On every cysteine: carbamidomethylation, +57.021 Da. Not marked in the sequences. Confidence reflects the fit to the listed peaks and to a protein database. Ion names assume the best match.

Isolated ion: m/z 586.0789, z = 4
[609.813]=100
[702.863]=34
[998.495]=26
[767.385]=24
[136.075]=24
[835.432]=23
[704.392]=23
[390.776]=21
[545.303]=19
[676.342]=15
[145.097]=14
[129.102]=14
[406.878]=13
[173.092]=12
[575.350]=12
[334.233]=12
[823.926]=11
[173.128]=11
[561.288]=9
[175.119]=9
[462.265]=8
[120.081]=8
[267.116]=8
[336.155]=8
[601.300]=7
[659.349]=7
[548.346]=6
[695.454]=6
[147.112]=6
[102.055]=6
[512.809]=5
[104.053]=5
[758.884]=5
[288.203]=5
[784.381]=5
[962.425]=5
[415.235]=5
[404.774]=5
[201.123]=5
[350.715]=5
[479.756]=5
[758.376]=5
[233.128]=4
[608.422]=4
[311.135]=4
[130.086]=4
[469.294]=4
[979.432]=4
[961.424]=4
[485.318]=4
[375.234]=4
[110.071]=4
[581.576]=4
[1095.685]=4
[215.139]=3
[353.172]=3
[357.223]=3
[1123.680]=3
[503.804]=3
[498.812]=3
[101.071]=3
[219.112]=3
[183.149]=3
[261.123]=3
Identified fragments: y1 +R = 175.119; y6++ = 350.715; y7++ +E = 415.235; y8++ +E = 479.756; y9++ +Y = 561.288; y10++ +P = 609.813; y10+++ = 406.878; y11++ +V = 659.349; y12++ +S = 702.863; y13++ +E = 767.385; y14++ +L = 823.926; b2 +SL = 201.123; b3 +R = 357.223; b4 +K = 485.318; b6 +PL = 695.454; b7++ +L = 404.774; b8++ +E = 469.294; b9++ +S = 512.809; b10 +V = 1123.680; b10+++ = 375.234; y10-NH3++ = 601.300; y13-H2O++ = 758.376; b9-H2O++ = 503.804; a2 = 173.128; a10 = 1095.685; p-H2O++++ = 581.576; int(PY-CO) = 233.128; int(PY) = 261.123; E immonium = 102.055; Y immonium = 136.075; y13-H2O++ iso1 = 758.884
Ranking:
1) SLRKPLLESVPYEEALANRR [very high, 99%]
Monoisotopic mass: 2340.2914 Da
Precursor mass error: -2.1 ppm
Intensity explained: 53%
Cleavages seen: 13 of 19
Neutral mass: 2340.286 Da

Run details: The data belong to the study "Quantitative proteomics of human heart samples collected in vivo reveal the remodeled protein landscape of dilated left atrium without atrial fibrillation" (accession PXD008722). Source organism: Homo sapiens. Sample conditions: material: right atrium biopsy; clinical group: mitral valve regurgitation; fraction: 3. Protease used: trypsin. Mass spectrometer: Q Exactive. Fragmentation method: HCD.